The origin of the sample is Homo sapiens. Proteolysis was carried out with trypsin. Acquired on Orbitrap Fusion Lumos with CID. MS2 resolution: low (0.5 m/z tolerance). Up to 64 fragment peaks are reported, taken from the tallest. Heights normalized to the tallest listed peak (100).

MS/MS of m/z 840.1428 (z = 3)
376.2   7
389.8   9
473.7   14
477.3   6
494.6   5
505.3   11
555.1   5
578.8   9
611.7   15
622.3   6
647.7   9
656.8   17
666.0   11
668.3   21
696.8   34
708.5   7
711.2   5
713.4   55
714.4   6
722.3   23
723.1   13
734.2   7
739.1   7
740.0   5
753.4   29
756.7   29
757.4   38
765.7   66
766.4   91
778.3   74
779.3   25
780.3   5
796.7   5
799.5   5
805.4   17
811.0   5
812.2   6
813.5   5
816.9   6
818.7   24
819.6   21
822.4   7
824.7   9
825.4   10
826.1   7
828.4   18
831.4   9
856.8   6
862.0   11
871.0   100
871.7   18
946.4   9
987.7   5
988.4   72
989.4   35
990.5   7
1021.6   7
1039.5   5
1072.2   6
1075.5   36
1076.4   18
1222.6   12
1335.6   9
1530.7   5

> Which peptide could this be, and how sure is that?
[TMT6plex]-EFPHLGVFSSLSPIPGFTK[TMT6plex]
Conf.: 99%

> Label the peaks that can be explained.
376.2 y1, 389.8 y5^2, 477.3 y2, 494.6 y7^2, 505.3 b7^2, 578.8 b8^2, 622.3 b9^2, 656.8 b10-H2O^2, 666.0 b10^2, 713.4 b11-H2O^2, 722.3 b11^2 or b4-H2O, 756.7 b12-H2O^2, 766.4 b12^2, 778.3 y5, 779.3 y5+i, 805.4 b13-H2O^2 or y13^2, 825.4 a5, 862.0 b14-H2O^2, 871.0 b14^2, 988.4 y7, 989.4 y7+i, 1021.6 b17^2, 1075.5 y8, 1076.4 y8+i, 1530.7 b12

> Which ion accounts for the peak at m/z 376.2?
Peak at m/z 376.2, assigned y1: the last residue (K), charge 1+.